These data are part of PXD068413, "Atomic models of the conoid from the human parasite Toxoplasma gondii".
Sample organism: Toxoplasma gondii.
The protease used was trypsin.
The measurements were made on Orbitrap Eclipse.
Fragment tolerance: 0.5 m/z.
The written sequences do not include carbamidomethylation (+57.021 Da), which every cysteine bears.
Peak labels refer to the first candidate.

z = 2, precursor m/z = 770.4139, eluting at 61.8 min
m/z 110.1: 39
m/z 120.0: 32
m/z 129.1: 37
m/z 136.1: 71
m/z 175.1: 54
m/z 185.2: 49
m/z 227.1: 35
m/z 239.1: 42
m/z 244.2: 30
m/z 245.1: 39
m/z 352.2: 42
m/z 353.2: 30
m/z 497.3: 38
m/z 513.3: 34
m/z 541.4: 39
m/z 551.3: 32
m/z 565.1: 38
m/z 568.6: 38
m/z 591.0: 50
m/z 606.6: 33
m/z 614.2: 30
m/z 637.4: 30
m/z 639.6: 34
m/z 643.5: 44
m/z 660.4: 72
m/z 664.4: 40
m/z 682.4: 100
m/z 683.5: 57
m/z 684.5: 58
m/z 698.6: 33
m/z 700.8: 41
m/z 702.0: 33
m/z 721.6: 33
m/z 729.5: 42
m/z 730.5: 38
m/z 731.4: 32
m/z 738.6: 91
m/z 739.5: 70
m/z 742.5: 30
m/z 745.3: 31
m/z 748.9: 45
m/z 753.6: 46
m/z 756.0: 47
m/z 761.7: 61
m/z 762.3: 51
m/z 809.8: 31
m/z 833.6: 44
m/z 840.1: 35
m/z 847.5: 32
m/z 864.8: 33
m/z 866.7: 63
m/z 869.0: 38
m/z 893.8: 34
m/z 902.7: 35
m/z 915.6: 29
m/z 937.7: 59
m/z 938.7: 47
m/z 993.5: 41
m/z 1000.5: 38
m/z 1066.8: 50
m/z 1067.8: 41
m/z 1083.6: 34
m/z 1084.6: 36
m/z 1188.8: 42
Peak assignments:
y1 175.1
b2-H2O 227.1
b2 245.1
y6 682.4
y6 isotope 683.5
precursor-H2O 2+ 761.7
y8 866.7
y9 937.7
y10 1066.8
y10 isotope 1067.8
Ranking:
* M[Oxidation]PTQEAALPLSPIR, probability 0.99
Formula: C67H114N18O21S; Monoisotopic mass: 1538.8127 Da; Matched intensity: 20%; Cleavages seen: 6 of 13; Taxon: Toxoplasma gondii; Neutral mass: 1538.813 Da; Residues whose order the peaks leave open: M1-P2, T3-Q4, A7-L8, P9-I13